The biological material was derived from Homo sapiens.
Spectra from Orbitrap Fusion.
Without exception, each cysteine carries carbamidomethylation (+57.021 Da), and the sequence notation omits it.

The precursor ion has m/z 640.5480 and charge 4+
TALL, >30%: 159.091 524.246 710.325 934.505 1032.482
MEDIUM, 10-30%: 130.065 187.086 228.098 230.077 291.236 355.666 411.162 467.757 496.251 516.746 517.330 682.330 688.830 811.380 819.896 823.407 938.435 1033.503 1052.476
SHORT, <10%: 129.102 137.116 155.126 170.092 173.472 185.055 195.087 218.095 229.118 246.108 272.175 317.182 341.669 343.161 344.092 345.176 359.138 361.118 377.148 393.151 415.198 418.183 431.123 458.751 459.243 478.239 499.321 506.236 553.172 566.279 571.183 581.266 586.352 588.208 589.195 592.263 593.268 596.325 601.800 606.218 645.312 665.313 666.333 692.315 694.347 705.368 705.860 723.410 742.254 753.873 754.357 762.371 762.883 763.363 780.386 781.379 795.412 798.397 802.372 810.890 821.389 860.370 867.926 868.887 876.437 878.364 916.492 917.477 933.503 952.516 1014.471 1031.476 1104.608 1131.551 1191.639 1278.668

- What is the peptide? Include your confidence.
  1) HGTDLWIDNMSSAVPNHS[Phospho]PEK[Label:13C(6)15N(2)]K[Label:13C(6)15N(2)] (near certain)

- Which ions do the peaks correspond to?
  137.12 y1-H2O; 155.13 y1; 159.09 immonium W; 195.09 b2; 228.10 int SSA-H2O; 229.12 int DL; 230.08 int DN; 246.11 int SSA; 291.24 y2; 343.16 int IDN; 345.18 int SSAV; 355.67 b6^2; 361.12 int DNM; 377.15 int MSSA; 393.15 b4-H2O; 411.16 b4; 415.20 int DLW; 467.76 y8-H3PO4^2; 496.25 a5; 499.32 y4-H2O; 506.24 b5-H2O; 516.75 y8^2; 517.33 y4; 524.25 b5; 566.28 y9^2; 586.35 y5-H3PO4; 592.26 b10^2; 596.33 y11-H3PO4^2; 601.80 y10^2; 645.31 y11^2; 682.33 a6; 688.83 y12^2; 692.32 b6-H2O; 705.37 y13-H3PO4^2; 705.86 y13-H3PO4^2 M+1; 710.33 b6; 723.41 y6-H3PO4; 742.25 int PNHS[Phospho]PE; 754.36 y13^2; 795.41 a7; 819.90 y15-H3PO4^2; 821.39 y6; 823.41 b7; 860.37 y15-NH3^2; 868.89 y15^2; 876.44 y16-H3PO4^2; 934.51 y8-H3PO4; 938.44 b8; 1014.47 y8-H2O; 1032.48 y8; 1052.48 b9; 1104.61 y10-H3PO4; 1131.55 y9; 1191.64 y11-H3PO4; 1278.67 y12-H3PO4

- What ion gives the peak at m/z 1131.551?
  m/z 1131.551 = y9; the last 9 residues (VPNHSPEKK), charge 1+.

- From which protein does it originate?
  ADP-ribosylation factor GTPase-activating protein 2 (ARFGAP2, Q8N6H7), residues 129 to 150.